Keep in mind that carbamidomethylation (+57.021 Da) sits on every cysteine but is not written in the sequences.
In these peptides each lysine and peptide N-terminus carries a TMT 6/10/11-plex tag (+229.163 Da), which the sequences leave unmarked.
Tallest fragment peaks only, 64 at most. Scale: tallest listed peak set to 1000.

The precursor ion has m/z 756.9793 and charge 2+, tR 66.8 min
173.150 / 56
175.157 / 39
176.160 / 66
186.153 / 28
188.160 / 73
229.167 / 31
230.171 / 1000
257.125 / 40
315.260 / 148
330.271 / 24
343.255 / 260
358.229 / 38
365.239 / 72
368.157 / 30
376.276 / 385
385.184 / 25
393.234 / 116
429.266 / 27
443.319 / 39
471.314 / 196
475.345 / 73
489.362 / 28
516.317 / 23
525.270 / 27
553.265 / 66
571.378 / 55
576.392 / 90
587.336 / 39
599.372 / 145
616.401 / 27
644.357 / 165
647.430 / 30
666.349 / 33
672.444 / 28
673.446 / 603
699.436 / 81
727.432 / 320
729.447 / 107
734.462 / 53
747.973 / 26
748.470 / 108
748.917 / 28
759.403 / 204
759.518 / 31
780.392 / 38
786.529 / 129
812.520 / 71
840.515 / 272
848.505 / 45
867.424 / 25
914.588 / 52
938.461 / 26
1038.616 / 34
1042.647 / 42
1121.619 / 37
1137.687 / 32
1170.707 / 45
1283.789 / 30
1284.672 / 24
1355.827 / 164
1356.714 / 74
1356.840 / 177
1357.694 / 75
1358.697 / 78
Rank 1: LQQQLPTVK
How sure: 0.99
Modifications: only the fixed ones; Chemical formula: C63[13C]8H123N15[15N]2O18; Share of listed intensity explained: 65%; Bond coverage: 8 of 8
Fragment ions: whole tag = 230.171, internal QQ = 257.125, a1+ = 315.260, b1+ = 343.255, y1+ = 376.276, internal QQQ = 385.184, a2+ = 443.319, b2+ = 471.314, y2+ = 475.345, a3+ = 571.378, y3+ = 576.392, b3+ = 599.372, y4+ = 673.446, a4+ = 699.436, b4+ = 727.432, precursor-H2O++ = 747.973, precursor-NH3++ = 748.470, y5+ = 786.529, a5+ = 812.520, b5+ = 840.515, y6+ = 914.588, b7+ = 1038.616, y7+ = 1042.647, b8+ = 1137.687, y8+ = 1170.707
Another precursor seems to contribute: YCLNSASLK [z=2] - y2+ = 489.362, b2+ = 553.265, y4+ = 647.430, b3+ = 666.349, y5+ = 734.462, b4+ = 780.392, y6+ = 848.505, b5+ = 867.424, b6+ = 938.461, y8+ = 1121.619

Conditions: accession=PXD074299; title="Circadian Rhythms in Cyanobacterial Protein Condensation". The sample comes from Synechococcus elongatus PCC 7942 = FACHB-805. The sample: strain: PCC 7942; time: dusk; extract: soluble supernatant fraction. Peptides were generated by digestion with trypsin. Fragmentation was carried out by HCD, with Orbitrap Fusion Lumos as the instrument.